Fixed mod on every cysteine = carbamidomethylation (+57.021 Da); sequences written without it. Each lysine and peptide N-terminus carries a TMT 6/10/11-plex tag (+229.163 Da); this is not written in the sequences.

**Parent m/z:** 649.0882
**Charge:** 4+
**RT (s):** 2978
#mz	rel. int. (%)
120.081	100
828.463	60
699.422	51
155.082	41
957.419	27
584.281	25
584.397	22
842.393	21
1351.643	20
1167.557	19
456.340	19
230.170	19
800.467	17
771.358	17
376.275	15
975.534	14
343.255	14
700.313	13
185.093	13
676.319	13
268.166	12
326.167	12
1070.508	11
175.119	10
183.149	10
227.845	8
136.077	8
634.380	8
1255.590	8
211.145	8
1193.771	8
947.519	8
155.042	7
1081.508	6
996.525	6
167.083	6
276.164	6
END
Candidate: LLQDEFPGIPSPLDAAVECHR (prob. 99%)
Precursor mass error: +1.1 ppm
Explained intensity: 85%
Cleavages seen: 14 of 20
Measured neutral mass: 2592.324 Da
Annotated peaks: 120.081 = immonium F | 828.463 = b5 | 699.422 = b4 | 155.082 = internal-PG | 957.419 = y8 | 584.281 = y10^2 | 584.397 = b3 | 842.393 = y7 | 1351.643 = y12 | 1167.557 = y10 | 456.340 = b2 | 230.170 = whole tag | 800.467 = a5 | 771.358 = y6 | 975.534 = b6 | 343.255 = b1 | 700.313 = y5 | 185.093 = internal-PS | 676.319 = y12^2 | 268.166 = internal-PGI | 1070.508 = y9 | 175.119 = y1 | 183.149 = internal-IP-28 | 211.145 = internal-IP | 167.083 = internal-PS-18

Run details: Sample source (organism): Homo sapiens. The sample: material: vitreous humor. Proteolysis: trypsin. Acquired on Orbitrap Exploris 480 with HCD.